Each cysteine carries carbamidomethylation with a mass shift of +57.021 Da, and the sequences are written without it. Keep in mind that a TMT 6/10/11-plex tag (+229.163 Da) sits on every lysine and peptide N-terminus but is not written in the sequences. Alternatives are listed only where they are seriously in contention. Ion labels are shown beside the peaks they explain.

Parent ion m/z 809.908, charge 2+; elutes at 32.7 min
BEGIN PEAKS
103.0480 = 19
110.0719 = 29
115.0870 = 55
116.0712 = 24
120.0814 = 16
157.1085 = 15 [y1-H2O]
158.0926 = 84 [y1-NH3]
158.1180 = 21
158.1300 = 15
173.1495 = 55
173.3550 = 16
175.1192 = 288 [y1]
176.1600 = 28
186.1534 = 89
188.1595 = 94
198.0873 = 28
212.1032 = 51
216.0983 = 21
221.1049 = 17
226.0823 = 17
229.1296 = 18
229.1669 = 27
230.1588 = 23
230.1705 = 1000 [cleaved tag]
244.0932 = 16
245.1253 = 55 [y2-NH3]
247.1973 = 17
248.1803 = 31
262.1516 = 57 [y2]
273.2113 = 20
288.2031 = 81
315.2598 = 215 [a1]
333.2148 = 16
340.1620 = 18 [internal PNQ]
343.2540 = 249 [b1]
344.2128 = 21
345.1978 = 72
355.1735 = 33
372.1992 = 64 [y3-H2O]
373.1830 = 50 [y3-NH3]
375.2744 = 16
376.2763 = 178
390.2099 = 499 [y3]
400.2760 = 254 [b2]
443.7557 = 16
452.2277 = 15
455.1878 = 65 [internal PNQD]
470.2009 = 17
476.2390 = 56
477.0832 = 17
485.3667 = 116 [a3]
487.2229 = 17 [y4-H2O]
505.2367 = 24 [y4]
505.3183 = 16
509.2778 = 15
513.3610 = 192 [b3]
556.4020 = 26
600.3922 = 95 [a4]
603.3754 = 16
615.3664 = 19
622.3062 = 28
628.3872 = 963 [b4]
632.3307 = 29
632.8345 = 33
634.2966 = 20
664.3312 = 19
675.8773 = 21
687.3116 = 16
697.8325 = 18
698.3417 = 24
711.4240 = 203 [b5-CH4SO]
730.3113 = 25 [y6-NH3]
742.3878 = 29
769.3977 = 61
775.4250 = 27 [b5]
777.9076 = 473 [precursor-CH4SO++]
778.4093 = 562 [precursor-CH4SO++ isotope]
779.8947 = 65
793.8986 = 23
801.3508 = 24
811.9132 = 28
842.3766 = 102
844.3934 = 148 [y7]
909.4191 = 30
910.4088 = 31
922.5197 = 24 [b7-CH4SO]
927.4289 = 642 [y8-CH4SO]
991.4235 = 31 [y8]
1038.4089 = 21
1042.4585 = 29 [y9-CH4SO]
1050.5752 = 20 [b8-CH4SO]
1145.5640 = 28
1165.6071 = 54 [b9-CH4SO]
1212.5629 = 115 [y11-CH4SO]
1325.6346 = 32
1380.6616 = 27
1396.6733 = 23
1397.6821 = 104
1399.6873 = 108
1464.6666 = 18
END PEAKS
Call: LGLDM[+15.9949]PNQDQSR
Match confidence: near certain, 99%
Other possibilities: nothing close
PTMs: oxidation on M5; Monoisotopic mass: 1617.7984 Da; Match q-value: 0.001; Stretches of unproven order: P6-Q8

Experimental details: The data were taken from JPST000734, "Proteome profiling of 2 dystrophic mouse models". The origin of the sample is Mus musculus. Sample details: strain: C57BL/6 background; material: tibialis anterior muscle; health: mixed: healthy and Duchenne muscular dystrophy models; multiplexed genotypes: wild type, mdx, mdx52 (3 mice each); fraction: IEF fraction 21. Digestion of the proteins employed trypsin. Fragment spectra were generated by HCD and measured on Q Exactive.